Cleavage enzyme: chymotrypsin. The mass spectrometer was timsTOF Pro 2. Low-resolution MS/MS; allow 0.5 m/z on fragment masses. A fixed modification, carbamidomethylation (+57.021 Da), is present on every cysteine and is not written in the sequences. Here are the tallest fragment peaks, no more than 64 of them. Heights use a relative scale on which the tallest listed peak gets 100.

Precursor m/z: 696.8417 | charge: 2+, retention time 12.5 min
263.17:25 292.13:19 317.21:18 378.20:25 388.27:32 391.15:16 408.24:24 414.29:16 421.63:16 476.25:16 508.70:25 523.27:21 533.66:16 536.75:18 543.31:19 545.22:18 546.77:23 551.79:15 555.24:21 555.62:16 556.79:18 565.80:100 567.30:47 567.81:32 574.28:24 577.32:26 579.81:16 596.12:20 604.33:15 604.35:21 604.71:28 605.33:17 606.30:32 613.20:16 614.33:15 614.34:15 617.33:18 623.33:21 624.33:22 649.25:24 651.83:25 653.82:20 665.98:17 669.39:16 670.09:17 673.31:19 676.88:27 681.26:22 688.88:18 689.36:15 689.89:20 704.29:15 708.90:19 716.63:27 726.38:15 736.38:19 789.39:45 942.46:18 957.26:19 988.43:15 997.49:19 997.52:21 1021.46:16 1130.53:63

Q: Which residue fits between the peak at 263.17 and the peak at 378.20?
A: Taking the difference yields 115.03, in agreement with aspartate (D), residue mass 115.03.

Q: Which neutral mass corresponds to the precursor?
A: The value is 1391.669 Da, the product of (m/z − 1.00728) and 2.

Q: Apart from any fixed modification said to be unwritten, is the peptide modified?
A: No, none.

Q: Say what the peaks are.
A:
| m/z | ion |
|---|---|
| 263.17 | y2 +PF |
| 378.20 | y3 +D |
| 577.32 | y5 +KA |
| 789.39 | y7 +PD |
| 567.30 | y10^2 +KSE |
| 388.27 | b3 +KMK |
| 604.35 | b5 +SE |
| 1130.53 | b10 |
| 565.80 | b10^2 |
| 988.43 | y9-NH3 |
| 997.52 | b9-H2O |

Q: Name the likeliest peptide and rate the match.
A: KMKSEPDKADPF
ID confidence: confident, 99%

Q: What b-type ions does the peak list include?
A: b3, b5 and b10.

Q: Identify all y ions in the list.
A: y2, y3, y5, y7 and y10.

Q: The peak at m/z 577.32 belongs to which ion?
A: For m/z 577.32, the assignment is y5: the last 5 residues (KADPF), charge 1+.

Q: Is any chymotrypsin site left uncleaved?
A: None were missed.